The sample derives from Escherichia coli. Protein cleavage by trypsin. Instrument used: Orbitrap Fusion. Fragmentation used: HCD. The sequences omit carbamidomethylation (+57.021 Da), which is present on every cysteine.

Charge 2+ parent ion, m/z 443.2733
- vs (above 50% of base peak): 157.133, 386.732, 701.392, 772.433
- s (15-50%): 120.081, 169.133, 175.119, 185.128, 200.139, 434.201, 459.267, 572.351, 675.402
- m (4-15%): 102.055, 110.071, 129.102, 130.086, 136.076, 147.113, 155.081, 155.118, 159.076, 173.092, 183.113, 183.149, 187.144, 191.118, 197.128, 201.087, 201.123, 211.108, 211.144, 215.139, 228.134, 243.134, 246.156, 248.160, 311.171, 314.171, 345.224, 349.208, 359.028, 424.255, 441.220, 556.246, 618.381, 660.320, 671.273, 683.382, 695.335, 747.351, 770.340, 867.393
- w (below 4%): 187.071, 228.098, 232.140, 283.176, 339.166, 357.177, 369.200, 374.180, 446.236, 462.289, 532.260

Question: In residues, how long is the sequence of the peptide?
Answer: 9 residues in total.

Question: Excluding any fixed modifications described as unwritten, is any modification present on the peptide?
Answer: No.

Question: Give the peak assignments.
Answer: y1 +K at 147.113; y2 +T at 248.160; y3 +T at 349.208; y4 +I at 462.289; y6 +GV at 618.381; y7 +G at 675.402; y8^2+ +P at 386.732; b2 +LP at 211.144; b5 +GGV at 424.255; y1-H2O at 129.102; y1-NH3 at 130.086; a2 at 183.149; int(PGGV) at 311.171

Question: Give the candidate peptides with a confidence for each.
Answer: LPGGVITTK
P(correct): 99%
Likely interfering peptide: SGTIAFSGAYHGR (3+), giving y1 at 175.119; y2 at 232.140; y3 at 369.200; y4 at 532.260; y6 at 660.320; y7 at 747.351